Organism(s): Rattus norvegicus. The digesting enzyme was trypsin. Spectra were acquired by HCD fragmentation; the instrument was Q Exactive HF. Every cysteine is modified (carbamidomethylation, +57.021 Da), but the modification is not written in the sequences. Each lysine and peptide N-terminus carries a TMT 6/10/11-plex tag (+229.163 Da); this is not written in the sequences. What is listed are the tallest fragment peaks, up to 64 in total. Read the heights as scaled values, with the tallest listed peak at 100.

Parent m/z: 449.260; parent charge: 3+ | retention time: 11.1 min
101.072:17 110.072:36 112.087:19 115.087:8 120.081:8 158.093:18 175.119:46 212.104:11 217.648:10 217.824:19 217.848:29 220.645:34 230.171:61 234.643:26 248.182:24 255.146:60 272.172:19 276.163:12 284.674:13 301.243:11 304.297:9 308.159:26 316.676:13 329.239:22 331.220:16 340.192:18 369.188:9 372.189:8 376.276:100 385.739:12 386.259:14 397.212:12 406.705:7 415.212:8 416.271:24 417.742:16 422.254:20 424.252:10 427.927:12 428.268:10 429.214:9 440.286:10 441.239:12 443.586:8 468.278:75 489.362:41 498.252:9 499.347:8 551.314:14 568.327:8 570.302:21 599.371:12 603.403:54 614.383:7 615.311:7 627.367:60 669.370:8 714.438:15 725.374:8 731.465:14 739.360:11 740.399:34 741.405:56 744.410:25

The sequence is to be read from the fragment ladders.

The neutral mass is 1344.758 Da for the 3+ precursor at m/z 449.260.

y series read C-terminus first; origin at water plus a proton (19.018):
y1 376.276: +357.258 = K(+229.16)
y2 489.362: +113.086 = L/I
y3 603.403: +114.041 = N
y4 731.465: +128.062 = Q
MH+ - last y ion: 614.30 = a stretch that the mass alone does not identify

Reading from the N-terminal end, the b series starts at a proton (1.007):
b1 331.220: +330.213 = T with the terminal +229.16
b2 468.278: +137.058 = H
b3 615.311: +147.033 = M(+15.99)

This spectrum was matched to THM[Oxidation]QNIK, which has a computed mass of 1344.759 Da. Caveat: nothing in these steps tells L from I.

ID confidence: firm
Labelled peaks: {"376.276": "y1", "489.362": "y2", "603.403": "y3", "731.465": "y4", "331.220": "b1", "468.278": "b2", "234.643": "b2(2+)", "615.311": "b3", "308.159": "b3(2+)", "372.189": "b4(2+)", "429.214": "b5(2+)", "714.438": "y4-17", "551.314": "b3-64", "725.374": "b4-18", "440.286": "a2", "427.927": "parent-64(3+)", "443.586": "parent-17(3+)", "101.072": "immonium Q", "110.072": "immonium H", "230.171": "intact tag"}